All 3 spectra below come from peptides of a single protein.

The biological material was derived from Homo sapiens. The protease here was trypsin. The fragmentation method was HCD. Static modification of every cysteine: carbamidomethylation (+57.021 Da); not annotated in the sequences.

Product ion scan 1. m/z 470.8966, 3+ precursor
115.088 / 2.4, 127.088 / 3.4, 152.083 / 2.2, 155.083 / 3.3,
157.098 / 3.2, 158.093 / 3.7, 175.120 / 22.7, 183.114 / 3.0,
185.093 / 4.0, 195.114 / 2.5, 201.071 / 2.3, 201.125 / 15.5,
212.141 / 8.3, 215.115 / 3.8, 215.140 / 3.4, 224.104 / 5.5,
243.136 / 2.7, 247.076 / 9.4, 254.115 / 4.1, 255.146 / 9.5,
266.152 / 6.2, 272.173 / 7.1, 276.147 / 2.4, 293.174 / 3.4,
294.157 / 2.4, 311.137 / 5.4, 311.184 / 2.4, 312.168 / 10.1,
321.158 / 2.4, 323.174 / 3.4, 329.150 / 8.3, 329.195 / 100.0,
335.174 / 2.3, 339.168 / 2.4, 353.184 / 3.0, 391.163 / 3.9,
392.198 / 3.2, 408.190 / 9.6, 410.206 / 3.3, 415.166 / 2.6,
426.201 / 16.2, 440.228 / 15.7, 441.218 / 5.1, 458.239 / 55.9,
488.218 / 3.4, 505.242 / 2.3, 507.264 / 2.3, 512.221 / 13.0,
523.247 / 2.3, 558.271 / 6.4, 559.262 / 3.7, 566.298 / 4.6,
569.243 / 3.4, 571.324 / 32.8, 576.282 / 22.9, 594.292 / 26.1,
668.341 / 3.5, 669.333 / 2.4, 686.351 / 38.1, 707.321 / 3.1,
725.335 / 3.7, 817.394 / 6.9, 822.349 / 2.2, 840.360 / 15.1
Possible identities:
1. SPSGPPAMDLEGPR 99%
Annotation:
internal GP-CO: 127.088
internal GP: 155.083
a2: 157.098
y1-NH3: 158.093
y1: 175.120
b2: 185.093
internal PP: 195.114
internal LE-CO: 215.140
internal LE: 243.136
internal MD: 247.076
b3-H2O: 254.115
y2-NH3: 255.146
internal PPA: 266.152
y2: 272.173
b4-H2O: 311.137
y3-H2O: 311.184
y3-NH3: 312.168
internal GPPA: 323.174
b4: 329.150
y3: 329.195
internal PSGP: 339.168
b5-H2O: 408.190
internal PAMD: 415.166
b5: 426.201
y4-H2O: 440.228
y4: 458.239
b6-H2O: 505.242
internal PPAMD: 512.221
a7: 566.298
y5: 571.324
b7-H2O: 576.282
b7: 594.292
y6-H2O: 668.341
y6: 686.351
b8-H2O: 707.321
b8: 725.335
y7: 817.394
b9-H2O: 822.349
b9: 840.360

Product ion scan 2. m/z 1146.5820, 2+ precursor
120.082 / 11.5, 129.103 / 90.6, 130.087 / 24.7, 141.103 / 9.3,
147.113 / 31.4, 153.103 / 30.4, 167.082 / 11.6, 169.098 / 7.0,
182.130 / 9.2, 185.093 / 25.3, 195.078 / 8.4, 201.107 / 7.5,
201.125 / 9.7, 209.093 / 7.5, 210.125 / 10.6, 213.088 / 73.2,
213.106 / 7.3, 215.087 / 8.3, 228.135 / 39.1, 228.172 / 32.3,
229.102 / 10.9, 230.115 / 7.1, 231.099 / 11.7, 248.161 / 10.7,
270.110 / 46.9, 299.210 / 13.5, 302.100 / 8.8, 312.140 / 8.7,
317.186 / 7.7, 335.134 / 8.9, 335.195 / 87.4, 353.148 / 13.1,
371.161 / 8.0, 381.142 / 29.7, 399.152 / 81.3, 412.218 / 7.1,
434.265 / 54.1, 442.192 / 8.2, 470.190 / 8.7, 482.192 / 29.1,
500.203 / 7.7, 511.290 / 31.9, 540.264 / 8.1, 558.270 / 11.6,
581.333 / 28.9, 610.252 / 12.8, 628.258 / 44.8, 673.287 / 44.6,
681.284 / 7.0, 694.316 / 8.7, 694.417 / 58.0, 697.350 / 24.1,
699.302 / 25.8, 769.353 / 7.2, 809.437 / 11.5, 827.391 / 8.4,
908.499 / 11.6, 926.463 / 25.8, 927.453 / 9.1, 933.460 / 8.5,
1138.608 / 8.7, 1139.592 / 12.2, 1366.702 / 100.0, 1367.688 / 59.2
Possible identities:
1. VKAPDGETQPMTEVDLFVSTK 99%
Annotation:
immonium F: 120.082
y1-H2O: 129.103
y1-NH3: 130.087
y1: 147.113
b2: 228.172
y2: 248.161
internal PDG: 270.110
b3: 299.210
internal DGE: 302.100
y3-H2O: 317.186
y3: 335.195
internal PDGE: 399.152
internal KAPD: 412.218
y4: 434.265
internal PDGET: 500.203
b5: 511.290
y5: 581.333
internal PDGETQ: 628.258
internal PMTEVD: 673.287
y6: 694.417
b7: 697.350
y7: 809.437
b9: 926.463
y10: 1138.608
y12: 1366.702

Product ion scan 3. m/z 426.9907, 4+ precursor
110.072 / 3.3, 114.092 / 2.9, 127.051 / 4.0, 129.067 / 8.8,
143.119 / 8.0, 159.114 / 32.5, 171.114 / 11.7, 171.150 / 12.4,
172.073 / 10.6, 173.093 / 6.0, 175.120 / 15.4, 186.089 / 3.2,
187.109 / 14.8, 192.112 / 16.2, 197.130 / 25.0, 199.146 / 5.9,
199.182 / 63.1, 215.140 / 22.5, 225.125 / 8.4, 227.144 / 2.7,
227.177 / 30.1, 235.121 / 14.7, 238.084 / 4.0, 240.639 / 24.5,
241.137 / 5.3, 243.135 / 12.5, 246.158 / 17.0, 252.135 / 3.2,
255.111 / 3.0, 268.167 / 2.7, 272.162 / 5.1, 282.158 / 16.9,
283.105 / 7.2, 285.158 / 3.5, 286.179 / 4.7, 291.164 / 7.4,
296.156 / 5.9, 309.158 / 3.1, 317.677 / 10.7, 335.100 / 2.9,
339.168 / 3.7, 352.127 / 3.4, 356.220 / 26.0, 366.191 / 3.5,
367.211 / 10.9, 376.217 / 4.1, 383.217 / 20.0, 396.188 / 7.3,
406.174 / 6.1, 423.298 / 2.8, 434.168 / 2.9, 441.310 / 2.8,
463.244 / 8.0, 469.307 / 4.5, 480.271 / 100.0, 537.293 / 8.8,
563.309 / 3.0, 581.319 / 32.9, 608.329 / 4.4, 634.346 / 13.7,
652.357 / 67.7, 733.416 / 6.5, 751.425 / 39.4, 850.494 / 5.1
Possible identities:
1. IIEINGQSVVATPHAR 99%
Annotation:
immonium H: 110.072
internal VA-CO: 143.119
internal SV-CO: 159.114
internal VA: 171.114
internal VV-CO: 171.150
internal NG: 172.073
internal AT: 173.093
y1: 175.120
internal GQ: 186.089
internal SV: 187.109
y3^2: 192.112
internal VV: 199.146
a2: 199.182
internal IE-CO: 215.140
internal IE-H2O: 225.125
b2: 227.177
internal PH: 235.121
y4^2: 240.639
internal IE: 243.135
y2: 246.158
internal SVV-H2O: 268.167
internal VAT: 272.162
y5-H2O^2: 282.158
internal ING: 285.158
internal SVV: 286.179
y5^2: 291.164
y6-H2O^2: 317.677
b3: 356.220
y3-NH3: 366.191
y7-H2O^2: 367.211
y7^2: 376.217
y3: 383.217
a4: 441.310
y4-NH3: 463.244
b4: 469.307
y4: 480.271
y5-H2O: 563.309
y5: 581.319
y6-H2O: 634.346
y6: 652.357
y7-H2O: 733.416
y7: 751.425
y8: 850.494

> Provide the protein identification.
Amyloid-beta A4 precursor protein-binding family A member 3 (APBA3, O96018).

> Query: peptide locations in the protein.
SPSGPPAMDLEGPR (9-22), VKAPDGETQPMTEVDLFVSTK (253-273), IIEINGQSVVATPHAR (526-541).

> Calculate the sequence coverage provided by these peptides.
Out of 575 residues, 51; that is 9%.